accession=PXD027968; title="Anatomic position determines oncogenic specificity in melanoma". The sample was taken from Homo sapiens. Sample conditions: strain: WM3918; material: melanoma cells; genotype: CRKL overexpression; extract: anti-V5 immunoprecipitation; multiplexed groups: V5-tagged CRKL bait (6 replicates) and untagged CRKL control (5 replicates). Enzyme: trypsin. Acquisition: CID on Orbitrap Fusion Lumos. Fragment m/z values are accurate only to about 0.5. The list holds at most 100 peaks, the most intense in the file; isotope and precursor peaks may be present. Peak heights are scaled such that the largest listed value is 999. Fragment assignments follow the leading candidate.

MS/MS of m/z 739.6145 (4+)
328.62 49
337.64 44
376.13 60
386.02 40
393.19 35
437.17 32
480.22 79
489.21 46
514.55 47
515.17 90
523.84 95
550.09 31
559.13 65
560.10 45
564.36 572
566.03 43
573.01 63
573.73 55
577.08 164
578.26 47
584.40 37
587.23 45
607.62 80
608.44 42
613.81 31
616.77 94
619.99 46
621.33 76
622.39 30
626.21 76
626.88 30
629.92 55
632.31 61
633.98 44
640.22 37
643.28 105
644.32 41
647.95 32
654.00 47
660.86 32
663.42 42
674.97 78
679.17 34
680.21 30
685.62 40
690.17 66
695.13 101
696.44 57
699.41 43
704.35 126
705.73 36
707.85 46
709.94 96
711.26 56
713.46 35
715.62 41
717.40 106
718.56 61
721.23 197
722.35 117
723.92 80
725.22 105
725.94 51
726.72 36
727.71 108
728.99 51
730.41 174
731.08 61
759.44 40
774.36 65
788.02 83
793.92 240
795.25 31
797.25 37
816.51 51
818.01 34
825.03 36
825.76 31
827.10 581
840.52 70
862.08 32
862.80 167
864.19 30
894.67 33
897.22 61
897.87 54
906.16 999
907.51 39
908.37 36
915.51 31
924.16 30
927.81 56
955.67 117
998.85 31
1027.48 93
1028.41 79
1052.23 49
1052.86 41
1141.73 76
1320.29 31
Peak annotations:
y3 +YVR: 437.17
y12^2: 721.23
y14^2 +PN: 827.10
y16^2 +SA: 906.16
y17^2 +V: 955.67
y19^2 +GS: 1027.48
b1 +(+229.16)-Y: 393.19
b3 +PS: 577.08
b8^2: 523.84
b10^2 or y10^2: 616.77
y15^2 or b15^2: 862.80
b3 iso1: 578.26
Potential peptides:
* (+229.16)-YPSPPMGSVSAPNLPTAEDNLEYVR with a sodium ion in place of a proton (+21.982 Da); the site is not settled, fairly confident, 90%
Neutral mass: 2954.429 Da